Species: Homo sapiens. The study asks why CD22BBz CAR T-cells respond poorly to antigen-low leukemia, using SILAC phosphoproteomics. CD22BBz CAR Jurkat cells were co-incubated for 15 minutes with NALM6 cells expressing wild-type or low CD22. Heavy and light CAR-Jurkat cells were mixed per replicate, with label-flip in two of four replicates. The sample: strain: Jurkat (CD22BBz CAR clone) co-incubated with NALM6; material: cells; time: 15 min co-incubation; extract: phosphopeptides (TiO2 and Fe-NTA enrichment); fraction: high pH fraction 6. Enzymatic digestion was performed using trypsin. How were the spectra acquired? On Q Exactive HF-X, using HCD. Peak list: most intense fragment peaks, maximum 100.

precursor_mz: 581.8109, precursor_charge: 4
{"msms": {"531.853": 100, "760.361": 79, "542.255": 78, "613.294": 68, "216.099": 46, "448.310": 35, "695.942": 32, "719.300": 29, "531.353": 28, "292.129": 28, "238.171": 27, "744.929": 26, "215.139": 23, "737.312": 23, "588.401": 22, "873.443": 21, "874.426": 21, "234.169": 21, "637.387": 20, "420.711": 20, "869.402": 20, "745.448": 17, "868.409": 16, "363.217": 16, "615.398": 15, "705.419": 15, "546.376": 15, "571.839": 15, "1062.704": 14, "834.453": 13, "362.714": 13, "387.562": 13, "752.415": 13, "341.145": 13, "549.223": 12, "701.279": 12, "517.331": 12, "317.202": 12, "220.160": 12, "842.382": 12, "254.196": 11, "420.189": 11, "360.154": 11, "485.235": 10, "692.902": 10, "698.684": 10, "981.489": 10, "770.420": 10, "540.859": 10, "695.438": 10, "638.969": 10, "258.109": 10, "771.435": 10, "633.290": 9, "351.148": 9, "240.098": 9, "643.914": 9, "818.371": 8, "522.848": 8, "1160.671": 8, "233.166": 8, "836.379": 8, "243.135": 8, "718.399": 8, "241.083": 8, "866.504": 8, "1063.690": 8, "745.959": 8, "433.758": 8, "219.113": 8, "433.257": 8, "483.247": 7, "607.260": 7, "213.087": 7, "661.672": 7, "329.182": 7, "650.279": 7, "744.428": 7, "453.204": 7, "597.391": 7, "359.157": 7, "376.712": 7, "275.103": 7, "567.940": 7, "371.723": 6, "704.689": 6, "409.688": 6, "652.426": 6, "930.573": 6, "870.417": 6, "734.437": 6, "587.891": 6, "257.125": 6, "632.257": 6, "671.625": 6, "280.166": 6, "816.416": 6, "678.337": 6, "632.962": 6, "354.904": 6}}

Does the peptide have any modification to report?
Yes. To be listed: a heavy SILAC label on R13, a SILAC label on K15, phosphorylation on S16 and a SILAC label on K20.

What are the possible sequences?
YQQETSVSQLPGR(+6)PK(+4)S(ph)PLSK(+4)
P(correct): 99%
Other candidates: none

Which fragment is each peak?
y10-H3PO4++ 531.853, y4 448.310, y13-H3PO4++ 695.942, b6-H2O 719.300, b2 292.129, y2 238.171, y13++ 744.929, b6 737.312, y11-H3PO4++ 588.401, y11++ 637.387, internal PGR(+6)PK(+4) 546.376, y10-H2O++ 571.839, y10-H3PO4 1062.704, y10+++ 387.562, internal QET-H2O 341.145, y5-H3PO4 517.331, internal PGR(+6) 317.202, y2-H2O 220.160, b3 420.189, y12-NH3++ 692.902, b7-H2O 818.371, y10 1160.671, b7 836.379, internal SQL 329.182, b5 650.279, internal QET 359.157, b2-NH3 275.103, y12-H3PO4++ 652.426

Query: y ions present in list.
y2, y4, y10, y11 and y13.

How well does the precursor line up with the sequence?
m/z calculated: 581.8103. Resulting error: +1.1 ppm.

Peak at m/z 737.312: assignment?
The peak at m/z 737.312 is the ion b6, which here means the first 6 residues (YQQETS), charge 1+.